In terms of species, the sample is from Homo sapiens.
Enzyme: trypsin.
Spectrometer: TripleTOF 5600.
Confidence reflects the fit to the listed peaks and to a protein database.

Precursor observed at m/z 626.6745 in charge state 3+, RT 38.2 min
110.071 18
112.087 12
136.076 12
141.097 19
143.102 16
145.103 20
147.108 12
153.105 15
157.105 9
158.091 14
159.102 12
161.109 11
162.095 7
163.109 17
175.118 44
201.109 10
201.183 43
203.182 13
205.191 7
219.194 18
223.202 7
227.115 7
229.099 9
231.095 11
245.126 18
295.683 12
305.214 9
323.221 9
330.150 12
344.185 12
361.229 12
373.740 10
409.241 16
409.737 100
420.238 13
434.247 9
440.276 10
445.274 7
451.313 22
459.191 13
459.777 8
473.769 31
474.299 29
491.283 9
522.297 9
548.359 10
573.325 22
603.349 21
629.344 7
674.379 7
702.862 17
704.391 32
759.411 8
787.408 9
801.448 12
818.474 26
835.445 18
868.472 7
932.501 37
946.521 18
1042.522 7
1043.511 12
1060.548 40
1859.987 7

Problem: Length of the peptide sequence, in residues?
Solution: The peptide has 13 residues.

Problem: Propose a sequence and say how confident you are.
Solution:
* [+304.2054]-ERLDQPMTEIVSR: 99%

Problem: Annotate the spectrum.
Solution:
175.118 y1
474.299 y4
603.349 y5
704.391 y6
835.445 y7
932.501 y8
1060.548 y9
434.247 b1
295.683 b2²⁺
818.474 b4
409.737 b4²⁺
946.521 b5
473.769 b5²⁺
522.297 b6²⁺
702.862 b9²⁺
759.411 b10²⁺
158.091 y1-NH3
245.126 y2-NH3
344.185 y6-NH3²⁺
1042.522 y9-H2O
1043.511 y9-NH3
573.325 b2-NH3
801.448 b4-NH3
629.344 b8-H2O²⁺
330.150 internal-PMT
459.191 internal-PMTE
112.087 immonium R-NH3
305.214 tag ion